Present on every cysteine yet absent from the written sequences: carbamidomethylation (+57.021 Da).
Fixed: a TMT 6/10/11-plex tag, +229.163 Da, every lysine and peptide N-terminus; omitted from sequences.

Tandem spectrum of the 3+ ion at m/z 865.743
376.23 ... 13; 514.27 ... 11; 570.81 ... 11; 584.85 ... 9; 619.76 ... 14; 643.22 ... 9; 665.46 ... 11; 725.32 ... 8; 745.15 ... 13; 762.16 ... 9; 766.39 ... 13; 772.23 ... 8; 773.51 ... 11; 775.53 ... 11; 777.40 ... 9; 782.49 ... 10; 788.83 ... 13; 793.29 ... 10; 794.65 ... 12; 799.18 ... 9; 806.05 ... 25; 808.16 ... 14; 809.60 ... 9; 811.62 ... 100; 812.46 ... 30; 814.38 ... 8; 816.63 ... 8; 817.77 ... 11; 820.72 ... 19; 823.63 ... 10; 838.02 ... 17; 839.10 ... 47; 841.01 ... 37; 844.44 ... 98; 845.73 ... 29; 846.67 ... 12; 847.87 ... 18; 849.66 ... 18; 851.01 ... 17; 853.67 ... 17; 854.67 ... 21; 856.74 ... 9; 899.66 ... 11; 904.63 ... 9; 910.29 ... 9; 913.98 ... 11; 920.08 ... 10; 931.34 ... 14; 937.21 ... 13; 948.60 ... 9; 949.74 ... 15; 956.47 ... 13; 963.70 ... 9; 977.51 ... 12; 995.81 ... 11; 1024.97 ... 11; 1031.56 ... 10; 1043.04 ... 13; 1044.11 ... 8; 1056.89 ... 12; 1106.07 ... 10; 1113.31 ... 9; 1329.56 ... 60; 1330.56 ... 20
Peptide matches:
- SIHS[Phospho]FM[Oxidation]THPEFAIEEELPR (prob. 60%)
- S[Phospho]IHSFM[Oxidation]THPEFAIEEELPR (prob. 20%)
- SIHSFM[Oxidation]T[Phospho]HPEFAIEEELPR (prob. 20%)
Same sequence; the site is what is uncertain.
Organism: Homo sapiens
Neutral mass: 2594.207 Da
Peaks accounted for for the leading candidate:
m/z 514.27: y4
m/z 643.22: y5
m/z 772.23: y6
m/z 956.47: y8
m/z 1329.56: y11
m/z 665.46: y11^2+
m/z 931.34: y15^2+
m/z 820.72: b11^2+
m/z 1106.07: b16^2+
m/z 1031.56: b7-H3PO4
m/z 584.85: b8-H3PO4^2+
m/z 811.62: b11-H2O^2+
m/z 1330.56: y11 isotope

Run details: The sample comes from Homo sapiens. Sample details: material: liver biopsy; clinical group: chronic hepatitis C virus infection; treatment: before and after direct-acting antiviral therapy mixed in TMT plex. Analysis was carried out on Orbitrap Fusion. The fragment scans are low resolution (about ±0.5 m/z).